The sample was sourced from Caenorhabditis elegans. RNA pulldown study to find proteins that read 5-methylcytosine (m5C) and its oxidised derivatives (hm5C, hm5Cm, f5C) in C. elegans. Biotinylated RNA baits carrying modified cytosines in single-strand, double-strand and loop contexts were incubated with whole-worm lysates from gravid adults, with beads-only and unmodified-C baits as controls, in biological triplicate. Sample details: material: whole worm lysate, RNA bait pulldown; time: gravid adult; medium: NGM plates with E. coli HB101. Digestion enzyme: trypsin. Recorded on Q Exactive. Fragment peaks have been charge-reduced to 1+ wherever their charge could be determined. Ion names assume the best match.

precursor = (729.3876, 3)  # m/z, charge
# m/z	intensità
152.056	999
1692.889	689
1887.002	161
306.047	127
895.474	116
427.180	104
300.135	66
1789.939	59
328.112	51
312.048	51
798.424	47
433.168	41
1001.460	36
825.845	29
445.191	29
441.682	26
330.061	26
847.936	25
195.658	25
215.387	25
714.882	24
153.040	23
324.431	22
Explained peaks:
- y15++, 798.424
- y16 +P, 1692.889
- y17 +P, 1789.939
- y17++, 895.474
- y18 +P, 1887.002
Assignment: ADLPPPPAPPSLSESADQRLK
How sure: 0.60
Other contenders: nothing close
Precursor neutral mass: 2185.141 Da